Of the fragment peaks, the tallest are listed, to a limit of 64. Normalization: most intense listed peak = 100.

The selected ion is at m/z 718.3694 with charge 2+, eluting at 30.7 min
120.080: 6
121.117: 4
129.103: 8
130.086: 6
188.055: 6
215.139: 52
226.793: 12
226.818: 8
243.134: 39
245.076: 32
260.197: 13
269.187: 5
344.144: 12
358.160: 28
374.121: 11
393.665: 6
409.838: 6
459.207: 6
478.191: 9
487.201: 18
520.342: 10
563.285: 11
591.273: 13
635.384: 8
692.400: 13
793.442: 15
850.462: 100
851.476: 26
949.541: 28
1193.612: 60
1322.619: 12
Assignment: LEDEVGTGDFILK
Certainty: confident
Not ruled out: n/a
Molecular formula: C64H102N14O23
Intensity explained: 80%
Cleavages seen: 9 of 12
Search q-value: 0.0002
Order not fixed by the main ion series: L1-E2, F10-I11, L12-K13
Assigned peaks: 850.462 [y8+]; 1193.612 [y11+]; 215.139 [a2+]; 243.134 [b2+]; 245.076 [int(ED)]; 358.160 [b3+]; 949.541 [y9+]; 487.201 [b4+]; 793.442 [y7+]; 260.197 [y2+]; 692.400 [y6+]; 344.144 [int(DEV)]; 374.121 [int(EDE)]; 520.342 [y4+]; 635.384 [y5+]; 129.103 [y1-H2O+]; 459.207 [a4+]; 120.080 [Imm-F]; 130.086 [y1-NH3+]

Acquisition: Peptides were produced with trypsin as the protease. The experiment used Orbitrap Exploris 240 as its mass spectrometer.